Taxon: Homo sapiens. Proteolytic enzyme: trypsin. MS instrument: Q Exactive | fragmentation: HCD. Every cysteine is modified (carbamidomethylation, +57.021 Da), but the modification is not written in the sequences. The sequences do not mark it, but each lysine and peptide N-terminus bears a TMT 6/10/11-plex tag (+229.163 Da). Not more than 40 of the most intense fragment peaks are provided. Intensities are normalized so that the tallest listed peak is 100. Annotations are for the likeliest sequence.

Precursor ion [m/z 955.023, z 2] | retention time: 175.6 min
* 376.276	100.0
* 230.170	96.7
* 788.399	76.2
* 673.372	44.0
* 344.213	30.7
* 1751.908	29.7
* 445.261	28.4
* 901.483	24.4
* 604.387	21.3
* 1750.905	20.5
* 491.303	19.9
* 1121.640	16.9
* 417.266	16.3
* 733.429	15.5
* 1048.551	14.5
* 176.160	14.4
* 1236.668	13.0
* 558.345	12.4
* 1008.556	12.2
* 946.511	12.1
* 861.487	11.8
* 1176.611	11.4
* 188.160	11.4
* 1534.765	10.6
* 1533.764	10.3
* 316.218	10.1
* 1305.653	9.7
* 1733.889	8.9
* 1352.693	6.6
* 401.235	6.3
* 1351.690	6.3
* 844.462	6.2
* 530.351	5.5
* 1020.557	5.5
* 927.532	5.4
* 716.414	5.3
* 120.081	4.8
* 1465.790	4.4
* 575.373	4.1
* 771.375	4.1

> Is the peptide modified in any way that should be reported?
None.

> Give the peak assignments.
F immonium 120.08
intact tag 230.17
a1 316.22
b1 344.21
y1 376.28
a2 417.27
b2 445.26
y2 491.30
a3 530.35
b3 558.35
y3 604.39
b4 673.37
y4 733.43
b5-NH3 771.38
b5 788.40
y5-NH3 844.46
y5 861.49
b6 901.48
precursor-NH3(2+) 946.51
y6 1008.56
a7 1020.56
b7 1048.55
y7 1121.64
b8 1176.61
y8 1236.67
b9 1305.65
y9 1351.69
y9 13C 1352.69
b11 1533.76
b11 13C 1534.77

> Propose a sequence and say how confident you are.
NTLDDLFQELDK
Match confidence: 0.99
Other candidates: none